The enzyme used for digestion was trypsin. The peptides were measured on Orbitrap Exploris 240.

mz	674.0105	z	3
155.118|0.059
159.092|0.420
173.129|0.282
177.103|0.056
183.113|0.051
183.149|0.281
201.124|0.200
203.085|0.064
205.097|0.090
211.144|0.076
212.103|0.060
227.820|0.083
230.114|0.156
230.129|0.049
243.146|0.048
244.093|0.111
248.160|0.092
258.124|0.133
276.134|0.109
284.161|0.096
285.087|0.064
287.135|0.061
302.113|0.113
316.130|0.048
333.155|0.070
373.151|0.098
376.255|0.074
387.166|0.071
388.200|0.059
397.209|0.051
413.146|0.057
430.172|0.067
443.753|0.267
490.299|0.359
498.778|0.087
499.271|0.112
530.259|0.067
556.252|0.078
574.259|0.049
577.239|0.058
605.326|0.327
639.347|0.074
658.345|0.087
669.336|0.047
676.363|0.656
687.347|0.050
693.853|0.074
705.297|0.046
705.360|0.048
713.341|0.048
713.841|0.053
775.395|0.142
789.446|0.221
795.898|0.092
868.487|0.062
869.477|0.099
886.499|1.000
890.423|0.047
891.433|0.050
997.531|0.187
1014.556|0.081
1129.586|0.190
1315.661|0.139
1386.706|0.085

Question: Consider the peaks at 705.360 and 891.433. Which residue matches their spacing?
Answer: They sit 186.073 apart, and that matches tryptophan (W) (residue mass 186.079).

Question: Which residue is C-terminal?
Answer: Lysine, written K.

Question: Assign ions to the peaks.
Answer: 886.499 [y8]; 676.363 [y6]; 159.092 [imm W]; 490.299 [y4]; 605.326 [y5]; 173.129 [a2]; 183.149 [int(PI-CO)]; 443.753 [y8²⁺]; 789.446 [y7]; 201.124 [b2]; 1129.586 [y10]; 997.531 [y9-NH3]; 230.114 [int(TQ)]; 1315.661 [y11]; 258.124 [int(AW)]; 302.113 [int(WD)]; 499.271 [y9-NH3²⁺]; 244.093 [int(DQ)]; 276.134 [int(GFA)]; 869.477 [y8-NH3]; 373.151 [int(AWD)]; 284.161 [b3-H2O]; 248.160 [y2]; 795.898 [y14²⁺]; 205.097 [int(GF)]; 498.778 [y9-H2O²⁺]; 1386.706 [y12]; 1014.556 [y9]; 211.144 [int(PI)]; 376.255 [y3]; 639.347 [int(PIADNK)]; 693.853 [y12²⁺]; 333.155 [int(QGF)]; 430.172 [int(WDQ)]; 868.487 [y8-H2O]; 287.135 [int(TQG)]; 212.103 [int(TQ-H2O)]; 177.103 [int(GF-CO)]; 183.113 [b2-H2O]; 397.209 [int(PIAD)]; 891.433 [b8]; 687.347 [b7-H2O]; 230.129 [int(AW-CO)]; 243.146 [int(NK)]; 705.360 [b7]

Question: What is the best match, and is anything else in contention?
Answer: LSTQGFAWDQPIADNKTK - 0.99

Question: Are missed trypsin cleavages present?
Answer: Cleavage did not occur after K16; the total is 1.

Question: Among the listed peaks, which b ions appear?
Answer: b2, b7 and b8.

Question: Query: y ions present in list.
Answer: y2, y3, y4, y5, y6, y7, y8, y9, y10, y11, y12 and y14.

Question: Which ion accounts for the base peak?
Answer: That peak, m/z 886.499, is y8: the last 8 residues (PIADNKTK), charge 1+.